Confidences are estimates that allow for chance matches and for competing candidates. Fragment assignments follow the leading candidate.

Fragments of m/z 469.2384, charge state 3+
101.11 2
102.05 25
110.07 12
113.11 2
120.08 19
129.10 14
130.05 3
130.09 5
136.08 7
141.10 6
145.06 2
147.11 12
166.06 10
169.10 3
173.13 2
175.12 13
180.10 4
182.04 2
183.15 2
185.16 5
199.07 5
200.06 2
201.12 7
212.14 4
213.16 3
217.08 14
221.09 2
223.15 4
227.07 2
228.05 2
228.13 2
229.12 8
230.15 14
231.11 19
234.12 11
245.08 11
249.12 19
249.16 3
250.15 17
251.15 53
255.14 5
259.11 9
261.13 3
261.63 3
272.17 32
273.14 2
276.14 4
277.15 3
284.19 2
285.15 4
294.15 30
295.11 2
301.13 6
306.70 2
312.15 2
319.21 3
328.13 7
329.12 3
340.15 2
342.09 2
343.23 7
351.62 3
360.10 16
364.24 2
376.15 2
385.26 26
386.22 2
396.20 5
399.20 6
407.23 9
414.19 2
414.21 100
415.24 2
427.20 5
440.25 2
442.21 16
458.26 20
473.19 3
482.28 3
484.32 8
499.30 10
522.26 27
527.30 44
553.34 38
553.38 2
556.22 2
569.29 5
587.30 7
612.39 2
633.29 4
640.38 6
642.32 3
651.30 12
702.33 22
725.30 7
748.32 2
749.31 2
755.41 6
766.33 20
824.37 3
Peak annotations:
imm. K: 101.11
imm. E: 102.05
imm. H: 110.07
y1-18: 129.10
y1-17: 130.09
imm. Y: 136.08
y1: 147.11
a2: 223.15
y2-64: 230.15
b2: 251.15
b4-18^2: 255.14
y4^2: 261.63
y2-18: 276.14
y2: 294.15
internal N[Deamidated]ED-18: 342.09
y3-64: 343.23
internal N[Deamidated]ED: 360.10
internal DIM[Oxidation]: 376.15
a3: 386.22
b3-18: 396.20
y3: 407.23
b3: 414.21
y4-64: 458.26
internal LN[Deamidated]ED: 473.19
a4: 499.30
y4: 522.26
b4: 527.30
y5-64: 587.30
a5: 612.39
y5-18: 633.29
b5: 640.38
y5: 651.30
y6-64: 702.33
y6-18: 748.32
b6: 755.41
y6: 766.33
Best match: IHYLLN[Deamidated]EDIM[Oxidation]K
Chance of being right: 0.99
Chemical formula: C63H100N14O20S
Monoisotopic mass: 1404.6959 Da
Mass error: -1.8 ppm
Bonds covered: 9 of 10
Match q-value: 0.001
Order not shown by the fragments: I1-H2

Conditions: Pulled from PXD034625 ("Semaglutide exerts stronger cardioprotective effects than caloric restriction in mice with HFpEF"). Sample organism: Mus musculus. Sample details: material: blood plasma. The proteins had been digested by trypsin. Fragmentation was carried out by HCD.